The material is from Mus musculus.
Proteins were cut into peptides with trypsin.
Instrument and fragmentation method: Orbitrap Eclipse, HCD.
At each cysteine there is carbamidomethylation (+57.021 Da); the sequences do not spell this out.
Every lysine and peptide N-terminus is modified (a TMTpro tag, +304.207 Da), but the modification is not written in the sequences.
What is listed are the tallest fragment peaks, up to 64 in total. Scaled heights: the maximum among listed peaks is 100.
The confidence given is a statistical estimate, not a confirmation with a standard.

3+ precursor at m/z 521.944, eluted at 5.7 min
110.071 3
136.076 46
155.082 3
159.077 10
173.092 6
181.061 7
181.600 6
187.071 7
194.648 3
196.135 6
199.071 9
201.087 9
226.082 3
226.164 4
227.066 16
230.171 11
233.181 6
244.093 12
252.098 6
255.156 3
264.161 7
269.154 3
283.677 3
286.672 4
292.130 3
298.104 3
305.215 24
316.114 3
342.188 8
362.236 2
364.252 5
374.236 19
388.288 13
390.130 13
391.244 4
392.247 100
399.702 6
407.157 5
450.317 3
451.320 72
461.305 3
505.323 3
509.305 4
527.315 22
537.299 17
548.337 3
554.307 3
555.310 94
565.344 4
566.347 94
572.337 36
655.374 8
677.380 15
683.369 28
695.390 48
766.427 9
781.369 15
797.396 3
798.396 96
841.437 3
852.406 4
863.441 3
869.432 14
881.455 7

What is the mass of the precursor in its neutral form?
1562.810 Da, found by subtracting 1.00728 from the m/z and multiplying the difference by 3.

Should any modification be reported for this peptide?
No, none to report.

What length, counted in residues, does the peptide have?
Number of residues: 8.

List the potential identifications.
#1 SYQDAEDK, 0.99

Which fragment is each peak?
451.320 (y1); 226.164 (y1 2+); 566.347 (y2); 283.677 (y2 2+); 695.390 (y3); 766.427 (y4); 881.455 (y5); 392.247 (b1); 555.310 (b2); 683.369 (b3); 798.396 (b4); 869.432 (b5); 548.337 (y2-H2O); 677.380 (y3-H2O); 863.441 (y5-H2O); 537.299 (b2-H2O); 781.369 (b4-NH3); 852.406 (b5-NH3); 364.252 (a1); 527.315 (a2); 655.374 (a3); 841.437 (a5); 159.077 (internal DA-CO); 173.092 (internal AE-CO); 187.071 (internal DA); 201.087 (internal AE); 244.093 (internal QD); 292.130 (internal YQ); 298.104 (internal DAE-H2O); 316.114 (internal DAE); 407.157 (internal YQD); 136.076 (imm(Y)); 305.215 (intact tag)